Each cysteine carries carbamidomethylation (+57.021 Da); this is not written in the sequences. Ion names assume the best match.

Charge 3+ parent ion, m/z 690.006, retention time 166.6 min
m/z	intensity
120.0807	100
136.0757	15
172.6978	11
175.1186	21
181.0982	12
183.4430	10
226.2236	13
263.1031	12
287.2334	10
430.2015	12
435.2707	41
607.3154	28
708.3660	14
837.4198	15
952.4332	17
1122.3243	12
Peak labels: 175.1186 (y1 +R), 435.2707 (y3 +FL), 607.3154 (y5 +GD), 708.3660 (y6 +T), 952.4332 (y8 +DE), 263.1031 (internal FD), 120.0807 (F immonium)
Suggested sequence: VGAGPFPTELFDETGDFLR
Conf.: fairly confident, 90%
Monoisotopic mass: 2066.9949 Da | Bond coverage: 5 of 18 | Protein: Adenylosuccinate synthetase (purA, B4F271) | Residues: 274-292 | Protein's organism: Proteus mirabilis | Measured neutral mass: 2066.996 Da

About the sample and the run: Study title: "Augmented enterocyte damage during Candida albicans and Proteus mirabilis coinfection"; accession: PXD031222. Species in the dataset: Candida albicans and Proteus mirabilis HI4320. The sample: strain: HI4320; medium: KBM cell culture medium; treatment: none (unconditioned medium); time: 5 h. Protease used: trypsin. The instrument in this experiment was Q Exactive HF.